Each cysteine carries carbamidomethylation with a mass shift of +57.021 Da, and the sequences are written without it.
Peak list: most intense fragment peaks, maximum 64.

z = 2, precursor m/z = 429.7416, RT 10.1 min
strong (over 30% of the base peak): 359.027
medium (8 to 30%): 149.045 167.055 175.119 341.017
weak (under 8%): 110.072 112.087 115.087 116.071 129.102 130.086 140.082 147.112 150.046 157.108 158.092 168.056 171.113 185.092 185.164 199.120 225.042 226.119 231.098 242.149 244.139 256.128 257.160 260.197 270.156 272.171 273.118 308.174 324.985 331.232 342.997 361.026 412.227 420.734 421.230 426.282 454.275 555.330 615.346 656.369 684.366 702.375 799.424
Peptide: RSPITER
Confidence: 50%
Also possible: RSPLTER (prob. 50%)
I/L variants: identical fragment masses.
What each peak is for the leading candidate: 175.119 [y1]; 615.346 [y5]; 308.174 [y5++]; 702.375 [y6]; 244.139 [b2]; 454.275 [b4]; 555.330 [b5]; 684.366 [b6]; 157.108 [y1-H2O]; 158.092 [y1-NH3]; 426.282 [a4]; 656.369 [a6]; 420.734 [p-H2O++]; 421.230 [p-NH3++]; 112.087 [imm. R-NH3]

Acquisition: The digest was prepared with trypsin. How were the spectra acquired? On Q Exactive, using HCD.